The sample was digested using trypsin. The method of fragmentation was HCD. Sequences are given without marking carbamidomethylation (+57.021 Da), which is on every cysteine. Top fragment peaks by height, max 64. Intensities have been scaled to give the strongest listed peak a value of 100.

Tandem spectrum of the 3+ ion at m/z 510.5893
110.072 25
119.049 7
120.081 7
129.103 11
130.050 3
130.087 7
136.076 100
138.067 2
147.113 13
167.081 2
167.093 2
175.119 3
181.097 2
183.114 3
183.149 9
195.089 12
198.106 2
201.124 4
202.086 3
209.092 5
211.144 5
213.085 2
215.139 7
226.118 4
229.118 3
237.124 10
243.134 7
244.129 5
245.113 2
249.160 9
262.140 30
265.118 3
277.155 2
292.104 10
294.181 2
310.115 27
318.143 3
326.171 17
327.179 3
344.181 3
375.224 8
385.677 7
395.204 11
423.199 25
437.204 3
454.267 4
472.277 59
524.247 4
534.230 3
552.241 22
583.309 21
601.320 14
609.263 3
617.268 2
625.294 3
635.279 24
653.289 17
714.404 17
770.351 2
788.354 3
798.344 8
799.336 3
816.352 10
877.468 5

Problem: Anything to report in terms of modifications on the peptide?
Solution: Modifications to report: none.

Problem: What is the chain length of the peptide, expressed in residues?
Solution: Peptide length = 13 residues.

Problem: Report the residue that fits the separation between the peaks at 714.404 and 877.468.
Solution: The difference is 163.064, which corresponds to tyrosine (Y), residue mass 163.063.

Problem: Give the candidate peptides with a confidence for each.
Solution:
- HGDIETYIEPLDK - 99%

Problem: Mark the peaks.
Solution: 110.072 imm(H) | 129.103 y1-H2O | 130.087 y1-NH3 | 136.076 imm(Y) | 147.113 y1 | 167.093 a2 | 183.149 int(PL-CO) | 195.089 b2 | 201.124 int(DI-CO) | 211.144 int(PL) | 215.139 int(IE-CO) | 229.118 int(DI) | 237.124 int(TY-CO) | 243.134 int(IE) | 244.129 y2-H2O | 245.113 y2-NH3 | 249.160 int(YI-CO) | 262.140 y2 | 265.118 int(TY) | 277.155 int(YI) | 292.104 b3-H2O | 310.115 b3 | 318.143 b6-H2O(2+) | 326.171 int(PLD) | 344.181 int(IET) | 375.224 y3 | 395.204 a4 | 423.199 b4 | 454.267 y4-H2O | 472.277 y4 | 524.247 a5 | 534.230 b5-H2O | 552.241 b5 | 583.309 y5-H2O | 601.320 y5 | 625.294 a6 | 635.279 b6-H2O | 653.289 b6 | 714.404 y6 | 788.354 a7 | 798.344 b7-H2O | 816.352 b7 | 877.468 y7